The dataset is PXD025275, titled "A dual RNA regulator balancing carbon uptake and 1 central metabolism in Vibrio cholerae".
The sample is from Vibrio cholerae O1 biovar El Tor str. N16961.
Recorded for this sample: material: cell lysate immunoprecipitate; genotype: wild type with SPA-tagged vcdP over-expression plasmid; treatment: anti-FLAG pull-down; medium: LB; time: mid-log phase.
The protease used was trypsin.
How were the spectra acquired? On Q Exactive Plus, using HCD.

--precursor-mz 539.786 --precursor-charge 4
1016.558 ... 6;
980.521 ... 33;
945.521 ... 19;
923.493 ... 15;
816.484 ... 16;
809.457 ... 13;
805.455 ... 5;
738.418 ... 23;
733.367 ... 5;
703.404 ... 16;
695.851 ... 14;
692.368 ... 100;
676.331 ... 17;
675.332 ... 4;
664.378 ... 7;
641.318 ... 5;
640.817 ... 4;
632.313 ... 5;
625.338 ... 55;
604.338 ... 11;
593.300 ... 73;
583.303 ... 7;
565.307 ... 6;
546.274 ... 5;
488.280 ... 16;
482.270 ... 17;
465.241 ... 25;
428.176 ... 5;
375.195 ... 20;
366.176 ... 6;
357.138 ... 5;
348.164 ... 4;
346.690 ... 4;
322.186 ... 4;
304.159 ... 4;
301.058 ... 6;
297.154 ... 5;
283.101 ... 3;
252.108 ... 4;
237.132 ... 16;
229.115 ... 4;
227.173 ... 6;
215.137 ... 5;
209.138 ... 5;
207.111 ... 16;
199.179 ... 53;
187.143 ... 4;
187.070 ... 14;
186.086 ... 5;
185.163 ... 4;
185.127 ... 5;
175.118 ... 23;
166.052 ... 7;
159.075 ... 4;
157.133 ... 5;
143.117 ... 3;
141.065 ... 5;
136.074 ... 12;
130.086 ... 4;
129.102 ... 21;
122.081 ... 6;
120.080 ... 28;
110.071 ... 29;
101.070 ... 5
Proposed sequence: HVEVQVIADGQGNAIHLAER - 0.99
PTMs: none; Formula: C92H150N30O30; Calculated monoisotopic mass: 2155.1134 Da; Matched intensity: 65%; Backbone bonds with an ion: 17 of 19; Protein: Biotin carboxylase (VC_0295, Q9KV62); Protein positions: 209-228; Precursor neutral mass: 2155.115 Da; Order not shown by the fragments: H1-V2, G10-Q11
Peak labels: imm. Q = 101.070 | imm. H = 110.071 | int. IA-CO = 157.133 | int. AD-CO = 159.075 | y1 = 175.118 | int. IA = 185.127 | int. GQ = 186.086 | int. AD = 187.070 | a2 = 209.138 | int. VE = 229.115 | b2 = 237.132 | b5²⁺ = 297.154 | y2 = 304.159 | int. AIH = 322.186 | b6²⁺ = 346.690 | b3-H2O = 348.164 | b3 = 366.176 | y3 = 375.195 | b4 = 465.241 | y4 = 488.280 | y10-NH3²⁺ = 546.274 | a5 = 565.307 | y11²⁺ = 583.303 | b5 = 593.300 | y5 = 625.338 | y12²⁺ = 640.817 | y12²⁺ iso1 = 641.318 | a6 = 664.378 | y13²⁺ = 676.331 | b6 = 692.368 | y6 = 738.418 | b7 = 805.455 | y7 = 809.457 | y8 = 923.493 | y9 = 980.521